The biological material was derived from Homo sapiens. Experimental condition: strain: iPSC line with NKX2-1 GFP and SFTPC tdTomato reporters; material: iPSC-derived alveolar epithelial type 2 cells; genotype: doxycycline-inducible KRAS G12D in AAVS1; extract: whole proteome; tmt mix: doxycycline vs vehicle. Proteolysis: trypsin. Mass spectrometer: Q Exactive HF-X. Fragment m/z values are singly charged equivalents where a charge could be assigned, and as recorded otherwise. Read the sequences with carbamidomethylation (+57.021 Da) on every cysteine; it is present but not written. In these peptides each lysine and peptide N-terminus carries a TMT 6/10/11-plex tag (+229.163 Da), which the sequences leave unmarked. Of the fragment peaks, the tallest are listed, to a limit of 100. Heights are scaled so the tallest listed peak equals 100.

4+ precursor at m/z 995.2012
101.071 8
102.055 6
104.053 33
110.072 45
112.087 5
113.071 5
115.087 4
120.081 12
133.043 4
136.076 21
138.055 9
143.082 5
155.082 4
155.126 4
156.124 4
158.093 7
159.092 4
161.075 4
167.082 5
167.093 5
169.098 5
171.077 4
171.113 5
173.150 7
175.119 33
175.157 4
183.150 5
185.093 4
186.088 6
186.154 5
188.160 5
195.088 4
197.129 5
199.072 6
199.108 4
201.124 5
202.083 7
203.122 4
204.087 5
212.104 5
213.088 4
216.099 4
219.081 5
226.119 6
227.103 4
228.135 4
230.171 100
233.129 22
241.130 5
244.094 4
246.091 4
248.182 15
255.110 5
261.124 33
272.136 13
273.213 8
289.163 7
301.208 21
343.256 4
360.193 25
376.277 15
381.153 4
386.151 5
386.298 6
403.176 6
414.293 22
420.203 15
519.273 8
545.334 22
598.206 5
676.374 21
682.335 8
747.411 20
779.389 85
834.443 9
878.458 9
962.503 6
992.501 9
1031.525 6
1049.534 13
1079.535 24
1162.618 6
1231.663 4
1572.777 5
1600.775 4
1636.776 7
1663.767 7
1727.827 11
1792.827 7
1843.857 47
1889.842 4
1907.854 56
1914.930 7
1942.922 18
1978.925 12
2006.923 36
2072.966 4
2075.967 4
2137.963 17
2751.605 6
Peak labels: 101.071 imm(Q), 102.055 imm(E), 104.053 imm(M), 110.072 imm(H), 112.087 imm(R-NH3), 133.043 imm(C(cam)), 136.076 imm(Y), 158.093 y1-NH3, 167.093 int. GH-CO, 171.113 int. VA, 175.119 y1, 186.088 int. AGG, 195.088 int. GH, 197.129 int. VP, 201.124 int. SL, 202.083 int. SN, 216.099 int. SQ, 219.081 int. SM, 228.135 int. VAG, 230.171 intact tag, 233.129 int. PY-CO, 244.094 int. QD, 246.091 int. MN, 261.124 int. PY, 272.136 y2-NH3, 273.213 a1, 289.163 y2, 301.208 b1, 360.193 int. VPY, 381.153 int. HQD, 386.298 a2, 403.176 y3-NH3, 414.293 b2, 420.203 y3, 519.273 y4, 545.334 b3, 676.374 b4, 682.335 y5, 747.411 b5, 779.389 y6, 834.443 b6, 878.458 y7, 962.503 b7, 992.501 y8, 1031.525 b8-H2O, 1049.534 b8, 1079.535 y9, 1162.618 b9, 1663.767 b13, 1727.827 b14-CH4SO, 1889.842 b15-NH3, 2072.966 b17-CH4SO
Likeliest peptide: AIMMASQSLM(+15.99)CGHQDVMVAGGMESMSNVPYVMNR
Chance of being right: 0.65
Alternative assignments: AIMMASQSLMCGHQDVMVAGGMESM(+15.99)SNVPYVMNR (prob. 0.15); AIMMASQSLMCGHQDVMVAGGM(+15.99)ESMSNVPYVMNR (prob. 0.10); AIMMASQSLMCGHQDVM(+15.99)VAGGMESMSNVPYVMNR (prob. 0.05)
The fragments leave the site open.
Protein: Acetyl-CoA acetyltransferase, mitochondrial (ACAT1, P24752)
Protein positions: 132-165
Organism: Homo sapiens
Neutral mass: 3976.776 Da